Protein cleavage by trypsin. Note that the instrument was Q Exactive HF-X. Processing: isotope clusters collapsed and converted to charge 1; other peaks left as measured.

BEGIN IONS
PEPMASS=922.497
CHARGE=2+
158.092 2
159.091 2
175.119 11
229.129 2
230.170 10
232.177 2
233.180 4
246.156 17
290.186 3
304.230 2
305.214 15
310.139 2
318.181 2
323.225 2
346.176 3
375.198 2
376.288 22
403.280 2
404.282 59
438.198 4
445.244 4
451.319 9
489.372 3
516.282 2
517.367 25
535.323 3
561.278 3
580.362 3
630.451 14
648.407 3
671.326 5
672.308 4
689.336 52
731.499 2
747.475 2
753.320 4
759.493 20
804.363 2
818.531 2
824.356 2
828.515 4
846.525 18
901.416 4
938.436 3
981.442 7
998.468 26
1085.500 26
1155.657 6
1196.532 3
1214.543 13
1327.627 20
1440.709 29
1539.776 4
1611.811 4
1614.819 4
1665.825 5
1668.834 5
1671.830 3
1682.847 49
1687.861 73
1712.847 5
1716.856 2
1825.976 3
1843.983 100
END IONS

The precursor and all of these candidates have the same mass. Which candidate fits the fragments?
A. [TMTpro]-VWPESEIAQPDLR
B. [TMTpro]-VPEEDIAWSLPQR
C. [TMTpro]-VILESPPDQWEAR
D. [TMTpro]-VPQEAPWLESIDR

C, [TMTpro]-VILESPPDQWEAR. Matched b and y fragment ions: 3 for A, 3 for B, 18 for C and 3 for D.

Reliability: 99%
Identified fragments:
158.092: y1-17
159.091: imm. W
175.119: y1
229.129: y2-17
246.156: y2
305.214: whole tag
310.139: internal PPD
375.198: y3
376.288: a1
404.282: b1
438.198: internal PPDQ
489.372: a2
517.367: b2
561.278: y4
630.451: b3
671.326: y5-18
672.308: y5-17
689.336: y5
731.499: a4
753.320: internal PPDQWE
759.493: b4
804.363: y6
818.531: a5
828.515: b5-18
846.525: b5
901.416: y7
981.442: y8-17
998.468: y8
1085.500: y9
1155.657: b8
1196.532: y10-18
1214.543: y10
1327.627: y11
1440.709: y12
1843.983: prec